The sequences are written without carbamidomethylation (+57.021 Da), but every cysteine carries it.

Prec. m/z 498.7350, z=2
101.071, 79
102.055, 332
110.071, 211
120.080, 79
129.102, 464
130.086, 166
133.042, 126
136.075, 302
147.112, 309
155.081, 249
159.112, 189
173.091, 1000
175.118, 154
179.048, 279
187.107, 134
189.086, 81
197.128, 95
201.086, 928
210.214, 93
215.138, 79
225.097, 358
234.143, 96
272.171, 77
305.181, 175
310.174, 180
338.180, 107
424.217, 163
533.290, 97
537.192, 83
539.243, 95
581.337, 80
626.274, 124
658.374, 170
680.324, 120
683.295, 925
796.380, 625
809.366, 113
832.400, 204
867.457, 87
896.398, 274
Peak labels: immonium E (102.055) | y1-H2O (129.102) | y1-NH3 (130.086) | immonium Y (136.075) | y1 (147.112) | a2 (173.091) | b2 (201.086) | y2 (310.174) | y3 (424.217) | y4 (539.243) | y5 (626.274) | y6 (683.295) | y7 (796.380)
Likeliest peptide: AELGSDNYK, 0.99
Modifications: none
Formula: C42H65N11O17
Calculated mass: 995.4560 Da
Share of listed intensity explained: 59%
Cleavages seen: 7 of 8
Source protein: Succinate dehydrogenase [ubiquinone] iron-sulfur subunit, mitochondrial (LOC116303256, A0A6P8IP57)
Specificity: one end was not made by the enzyme
Residues the ladder does not order: A1-E2

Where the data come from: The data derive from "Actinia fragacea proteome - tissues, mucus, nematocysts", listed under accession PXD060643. This one is from Actinia fragacea. Sample conditions: extract: SDT buffer protein extract, trypsin digest. Protease: trypsin. The peptides were measured on Q Exactive HF.